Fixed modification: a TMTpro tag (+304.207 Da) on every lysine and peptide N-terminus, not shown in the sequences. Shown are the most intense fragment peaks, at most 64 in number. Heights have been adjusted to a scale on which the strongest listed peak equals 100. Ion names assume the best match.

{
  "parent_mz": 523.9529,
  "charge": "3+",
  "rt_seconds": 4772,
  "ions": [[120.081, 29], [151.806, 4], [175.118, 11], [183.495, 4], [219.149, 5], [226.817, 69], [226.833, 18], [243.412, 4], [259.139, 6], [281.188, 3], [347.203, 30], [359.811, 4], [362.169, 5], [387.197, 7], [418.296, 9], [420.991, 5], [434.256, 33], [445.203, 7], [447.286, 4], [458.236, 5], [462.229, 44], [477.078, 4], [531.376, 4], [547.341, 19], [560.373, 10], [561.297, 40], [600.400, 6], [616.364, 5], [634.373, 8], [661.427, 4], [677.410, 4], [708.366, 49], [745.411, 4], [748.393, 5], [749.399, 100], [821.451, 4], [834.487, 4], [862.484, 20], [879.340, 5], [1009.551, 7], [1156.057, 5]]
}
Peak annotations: y1 (175.118), y3 (347.203), y4 (462.229), y5 (561.297), y6 (708.366), y7 (821.451), b1 (434.256), b2 (547.341), b3 (634.373), b4 (749.399), b5 (862.484), b6 (1009.551), y2-NH3 (259.139), y4-NH3 (445.203), b3-H2O (616.364), a5 (834.487), internal FVD (362.169), imm F (120.081)
Possible identities:
1. EISDIFVDATR (0.99)
Modifications: only the fixed ones | Calculated monoisotopic mass: 1568.8371 Da | Share of listed intensity explained: 69% | Taxon: Bdellovibrio bacteriovorus | Precursor neutral mass: 1568.837 Da

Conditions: Sample: Bdellovibrio bacteriovorus HD100. Peptides were generated by digestion with trypsin. Measurements were performed with Orbitrap Fusion Lumos as the instrument.